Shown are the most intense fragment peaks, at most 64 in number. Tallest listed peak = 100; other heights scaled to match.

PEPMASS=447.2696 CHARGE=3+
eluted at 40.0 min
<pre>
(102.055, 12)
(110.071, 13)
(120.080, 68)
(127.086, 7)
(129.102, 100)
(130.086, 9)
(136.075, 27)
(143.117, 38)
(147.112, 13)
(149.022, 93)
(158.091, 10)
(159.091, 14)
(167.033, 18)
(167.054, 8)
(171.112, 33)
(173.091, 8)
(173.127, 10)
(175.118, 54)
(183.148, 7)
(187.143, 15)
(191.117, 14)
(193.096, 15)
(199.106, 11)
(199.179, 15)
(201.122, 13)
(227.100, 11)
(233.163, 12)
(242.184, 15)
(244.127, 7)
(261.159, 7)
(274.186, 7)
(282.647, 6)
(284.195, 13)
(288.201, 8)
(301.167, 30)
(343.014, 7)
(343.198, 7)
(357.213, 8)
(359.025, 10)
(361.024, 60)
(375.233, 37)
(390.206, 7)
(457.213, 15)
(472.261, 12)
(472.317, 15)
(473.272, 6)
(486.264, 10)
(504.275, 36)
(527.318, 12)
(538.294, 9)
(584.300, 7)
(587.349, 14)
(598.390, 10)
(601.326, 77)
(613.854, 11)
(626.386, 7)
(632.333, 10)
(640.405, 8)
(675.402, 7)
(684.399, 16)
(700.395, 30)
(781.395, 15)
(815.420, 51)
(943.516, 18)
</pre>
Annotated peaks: y1 175.118 | y2 274.186 | y3 375.233 | y4 504.275 | y5 601.326 | y5++ 301.167 | y6 700.395 | y7 815.420 | y8 943.516 | y8++ 472.261 | y11++ 613.854 | b2 171.112 | b3 284.195 | b6 640.405 | y1-NH3 158.091 | y4-H2O 486.264 | y4-NH3++ 244.127 | y5-NH3 584.300 | a2 143.117 | internal KDV 343.198 | internal LKD 357.213 | imm(E) 102.055
Interpretation: IGLLKDVPETVR
Probability correct: 0.99
Next best: none close
Formula: C60H106N16O18 | Theoretical neutral mass: 1338.7871 Da | Bonds covered: 11 of 11

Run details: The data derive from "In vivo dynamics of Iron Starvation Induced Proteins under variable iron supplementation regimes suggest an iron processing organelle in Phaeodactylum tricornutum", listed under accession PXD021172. Organism(s): Phaeodactylum tricornutum. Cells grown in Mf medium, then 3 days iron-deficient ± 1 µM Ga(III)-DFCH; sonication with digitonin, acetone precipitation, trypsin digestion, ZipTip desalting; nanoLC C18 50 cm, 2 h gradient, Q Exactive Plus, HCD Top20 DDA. Sample conditions: material: cells. Digest: trypsin. MS instrument: Q Exactive Plus.